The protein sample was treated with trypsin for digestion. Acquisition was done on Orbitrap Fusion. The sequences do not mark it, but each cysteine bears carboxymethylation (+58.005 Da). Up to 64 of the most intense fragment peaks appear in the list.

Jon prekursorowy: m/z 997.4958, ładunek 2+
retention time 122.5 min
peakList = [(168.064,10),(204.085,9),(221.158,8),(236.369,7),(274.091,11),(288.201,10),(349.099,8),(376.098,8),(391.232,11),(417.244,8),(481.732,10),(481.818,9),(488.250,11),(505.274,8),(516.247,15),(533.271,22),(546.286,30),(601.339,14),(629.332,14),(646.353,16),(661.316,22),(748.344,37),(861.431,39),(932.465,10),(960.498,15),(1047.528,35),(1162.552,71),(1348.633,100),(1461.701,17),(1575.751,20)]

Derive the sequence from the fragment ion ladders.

Precursor record: m/z 997.4958 | charge 2+ | neutral mass 1992.977 Da.

y-ion series, C-terminus onward, starting at 19.018 (water plus a proton):
y2 288.201: +269.183 = a gap consistent with L/I + R
y3 417.244: +129.043 = E
y4 546.286: +129.042 = E
y5 661.316: +115.030 = maybe D
y6 748.344: +87.028 = S
y7 861.431: +113.087 = L/I
y8 960.498: +99.067 = V
y9 1047.528: +87.030 = S
y10 1162.552: +115.024 = D
y11 1348.633: +186.081 = W
y13 1575.751: +227.118 = a gap consistent with L/I + N, or Q + V
The last y ion falls 418.23 short of MH+, which corresponds to an unresolved gap

Stepping through the b ions from the N-terminus, beginning from a proton (1.007):
b? 533.271: +532.264 = an unresolved gap
b? 646.353: +113.082 = L/I

Given the precursor mass, the b ion at 533.271 and the y ion at 1575.751 break bonds that are 114.03 apart: N

Result: {418.23}NLWDSVLS{115.030}EE{269.183}, incomplete where a mass is shown. I and L are not distinguished.

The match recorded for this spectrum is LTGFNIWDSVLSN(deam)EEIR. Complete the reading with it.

The gap of 418.23 is LTGF, calculated 418.222.
The gap of 115.030 is N(deam), calculated 115.027.
The gap of 269.183 is IR, calculated 269.185.
Calculated mass 1992.979 Da; observed 1992.977 Da.

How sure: 0.99
Marked peaks:
- y2, 288.20
- y3, 417.24
- a5, 505.27
- b5-NH3, 516.25
- b5, 533.27
- y4, 546.29
- b6-NH3, 629.33
- b6, 646.35
- y5, 661.32
- y6, 748.34
- y7, 861.43
- y8, 960.50
- y9, 1047.53
- y10, 1162.55
- y11, 1348.63
- y13, 1575.75